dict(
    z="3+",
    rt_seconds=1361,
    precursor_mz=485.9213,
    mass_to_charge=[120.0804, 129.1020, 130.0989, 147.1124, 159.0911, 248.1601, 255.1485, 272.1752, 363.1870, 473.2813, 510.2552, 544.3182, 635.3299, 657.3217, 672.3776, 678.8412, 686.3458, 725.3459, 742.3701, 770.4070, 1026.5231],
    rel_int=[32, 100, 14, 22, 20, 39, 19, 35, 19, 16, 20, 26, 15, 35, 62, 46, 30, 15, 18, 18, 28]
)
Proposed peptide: VSDKGQALFFDTK, probability 0.75; or VSDKGQAIFFDTK, probability 0.25
I/L variants: identical fragment masses.
Neutral mass: 1454.742 Da
Ion assignments for the first candidate: 120.0804 imm(F) | 129.1020 y1-H2O | 147.1124 y1 | 248.1601 y2 | 363.1870 y3 | 510.2552 y4 | 635.3299 y11^2 | 657.3217 y5 | 678.8412 y12^2 | 686.3458 b7 | 770.4070 y6 | 1026.5231 y9

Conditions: Recorded for this sample: material: biological traces on historical clothing; extract: SDS-PAGE single band, trypsin digest. Enzymatic digestion was performed using trypsin. Mass spectrometer used: Orbitrap Astral.